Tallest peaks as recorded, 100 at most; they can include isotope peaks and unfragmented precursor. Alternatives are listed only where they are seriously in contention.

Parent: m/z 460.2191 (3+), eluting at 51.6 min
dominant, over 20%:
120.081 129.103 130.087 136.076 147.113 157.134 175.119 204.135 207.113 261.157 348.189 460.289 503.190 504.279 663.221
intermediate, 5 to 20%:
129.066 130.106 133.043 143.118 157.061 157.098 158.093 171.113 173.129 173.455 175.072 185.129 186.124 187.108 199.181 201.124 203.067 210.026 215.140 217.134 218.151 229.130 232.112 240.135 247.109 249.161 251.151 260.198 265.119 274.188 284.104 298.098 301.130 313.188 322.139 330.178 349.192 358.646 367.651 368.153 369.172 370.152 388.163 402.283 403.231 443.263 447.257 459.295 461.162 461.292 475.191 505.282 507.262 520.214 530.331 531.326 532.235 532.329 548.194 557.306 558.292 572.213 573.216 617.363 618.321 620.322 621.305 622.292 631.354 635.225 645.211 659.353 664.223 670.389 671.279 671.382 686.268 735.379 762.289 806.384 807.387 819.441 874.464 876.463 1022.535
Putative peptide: N(deam)SYHC(cam)VIGVSGGK
Estimated probability: 0.98
Chemical formula: C58H91N17O20S
Calculated monoisotopic mass: 1377.6347 Da
Precursor error: +0.6 ppm
Bond coverage: 11 of 12
From protein: N-acetyl sugar amidotransferase (HMPREF0397_1941, D5RFF6)
Species: Fusobacterium nucleatum
Neutral mass: 1377.635 Da
Residues whose order the peaks leave open: N1-S2
Assigned peaks:
m/z 129.103: y1-H2O
m/z 348.189: y4
m/z 504.279: y6
m/z 261.157: y3
m/z 147.113: y1
m/z 663.221: b5
m/z 204.135: y2
m/z 136.076: imm(Y)
m/z 130.087: y1-NH3
m/z 503.190: b4
m/z 505.282: y6 13C
m/z 617.363: y7
m/z 186.124: y2-H2O
m/z 349.192: y4 13C
m/z 762.289: b6
m/z 330.178: y4-H2O
m/z 664.223: b5 13C
m/z 447.257: y5
m/z 175.072: a2
m/z 133.043: imm(C(cam))
m/z 461.162: int YHC(cam)
m/z 635.225: a5
m/z 388.163: int SYH
m/z 548.194: int SYHC(cam)
m/z 507.262: y10^2
m/z 187.108: y2-NH3
m/z 876.463: y9
m/z 645.211: b5-H2O
m/z 203.067: b2
m/z 130.106: y1-H2O 13C
m/z 370.152: int SYH-H2O

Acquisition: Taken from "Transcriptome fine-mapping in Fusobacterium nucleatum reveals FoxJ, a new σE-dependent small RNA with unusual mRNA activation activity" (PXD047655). Species: Fusobacterium nucleatum subsp. nucleatum ATCC 23726. Gel band excision with in-gel trypsin digestion, or reduction/alkylation, acetone precipitation, Lys-C/trypsin digestion of total protein; nanoLC-MS/MS on Orbitrap Fusion ETD with EASY-nLC 1000; MaxQuant label-free quantification. Recorded for this sample: strain: ATCC 23726; material: cells; genome: NZ_CP028109.1. The proteins underwent trypsin digestion. Note that the data were acquired on Orbitrap Fusion with HCD fragmentation.